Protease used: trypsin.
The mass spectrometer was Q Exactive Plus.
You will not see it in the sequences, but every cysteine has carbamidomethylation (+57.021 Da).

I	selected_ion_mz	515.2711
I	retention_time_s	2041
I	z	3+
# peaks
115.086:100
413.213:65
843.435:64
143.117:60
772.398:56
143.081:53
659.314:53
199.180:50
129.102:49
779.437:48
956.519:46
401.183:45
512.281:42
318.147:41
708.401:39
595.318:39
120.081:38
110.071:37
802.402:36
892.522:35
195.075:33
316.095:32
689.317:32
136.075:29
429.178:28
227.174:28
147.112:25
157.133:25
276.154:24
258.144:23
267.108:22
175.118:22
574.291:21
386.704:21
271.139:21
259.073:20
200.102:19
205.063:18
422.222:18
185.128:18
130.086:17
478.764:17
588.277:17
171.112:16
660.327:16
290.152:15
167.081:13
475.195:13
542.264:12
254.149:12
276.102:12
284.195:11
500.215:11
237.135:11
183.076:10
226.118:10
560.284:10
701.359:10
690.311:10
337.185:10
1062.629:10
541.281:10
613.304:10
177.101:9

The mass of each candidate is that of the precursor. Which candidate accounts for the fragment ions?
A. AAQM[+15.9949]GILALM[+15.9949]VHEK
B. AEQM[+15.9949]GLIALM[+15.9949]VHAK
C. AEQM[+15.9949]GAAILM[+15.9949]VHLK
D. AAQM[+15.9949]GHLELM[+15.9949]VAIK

A, AAQM[+15.9949]GILALM[+15.9949]VHEK. b and y ion matches: 16 for A, 1 for B, 1 for C and 5 for D.

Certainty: confident, 99%
What each peak is: 147.112 is y1; 276.154 is y2; 413.213 is y3; 512.281 is y4; 659.314 is y5; 386.704 is y6^2; 843.435 is y7; 422.222 is y7^2; 956.519 is y8; 478.764 is y8^2; 143.081 is b2; 271.139 is b3; 475.195 is b5; 588.277 is b6; 701.359 is b7; 772.398 is b8; 129.102 is y1-18; 130.086 is y1-17; 258.144 is y2-18; 595.318 is y5-64; 708.401 is y6-64; 779.437 is y7-64; 892.522 is y8-64; 1062.629 is y10-64; 115.086 is a2; 560.284 is a6; 143.117 is internal-GI-28; 157.133 is internal-LA-28; 171.112 is internal-GI; 185.128 is internal-LA; 199.180 is internal-IL-28; 200.102 is internal-AQ; 205.063 is internal-M[+15.9949]G; 227.174 is internal-IL; 237.135 is internal-VH; 267.108 is internal-HE; 276.102 is internal-QM[+15.9949]; 284.195 is internal-GIL; 318.147 is internal-M[+15.9949]GI; 110.071 is Imm-H